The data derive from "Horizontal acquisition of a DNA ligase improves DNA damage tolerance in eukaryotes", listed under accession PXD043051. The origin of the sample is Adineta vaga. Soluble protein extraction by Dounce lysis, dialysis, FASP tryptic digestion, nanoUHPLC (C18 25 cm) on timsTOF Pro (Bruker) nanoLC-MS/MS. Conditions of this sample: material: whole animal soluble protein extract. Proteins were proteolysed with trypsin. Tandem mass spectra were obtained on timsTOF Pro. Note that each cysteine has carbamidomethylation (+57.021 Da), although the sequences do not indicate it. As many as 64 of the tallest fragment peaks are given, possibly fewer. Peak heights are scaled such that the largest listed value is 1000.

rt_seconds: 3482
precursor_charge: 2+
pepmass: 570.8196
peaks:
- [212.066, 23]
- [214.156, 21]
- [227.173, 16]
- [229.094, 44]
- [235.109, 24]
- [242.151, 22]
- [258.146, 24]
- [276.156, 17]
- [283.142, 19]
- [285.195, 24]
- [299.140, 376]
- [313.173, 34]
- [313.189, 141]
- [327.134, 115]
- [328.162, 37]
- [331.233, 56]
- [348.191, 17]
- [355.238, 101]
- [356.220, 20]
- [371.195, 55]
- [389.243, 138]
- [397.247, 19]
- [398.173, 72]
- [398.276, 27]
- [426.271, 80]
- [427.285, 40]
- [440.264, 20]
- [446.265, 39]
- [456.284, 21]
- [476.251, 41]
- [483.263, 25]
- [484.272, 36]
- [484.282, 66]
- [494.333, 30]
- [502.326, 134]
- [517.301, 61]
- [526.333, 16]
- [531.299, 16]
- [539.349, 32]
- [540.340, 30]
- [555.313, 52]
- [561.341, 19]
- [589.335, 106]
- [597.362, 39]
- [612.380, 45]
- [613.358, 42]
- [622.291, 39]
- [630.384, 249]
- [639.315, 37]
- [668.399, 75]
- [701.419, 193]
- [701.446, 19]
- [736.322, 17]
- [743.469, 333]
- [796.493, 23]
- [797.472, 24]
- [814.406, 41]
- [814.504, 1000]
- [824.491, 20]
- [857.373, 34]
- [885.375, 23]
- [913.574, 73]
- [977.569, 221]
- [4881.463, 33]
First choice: YYALQILEK
Est. probability: 0.99
Modified residues: none
Molecular formula: C55H85N11O15
Share of listed intensity explained: 66%
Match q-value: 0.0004
Precursor neutral mass: 1139.625 Da
Stretches of unproven order: E8-K9
Marked peaks: 814.50 = y7; 299.14 = a2; 743.47 = y6; 630.38 = y5; 977.57 = y8; 313.19 = ALQ internal; 389.24 = y3; 502.33 = y4; 327.13 = b2; 426.27 = ALQI internal; 398.17 = b3; 613.36 = y5-17; 476.25 = YALQ internal; 622.29 = b5-17; 639.32 = b5; 235.11 = YA internal; 797.47 = y7-17; 258.15 = y2-18; 796.49 = y7-18; 242.15 = LQ internal; 214.16 = LQ-28 internal; 356.22 = ILE internal; 348.19 = YAL internal; 276.16 = y2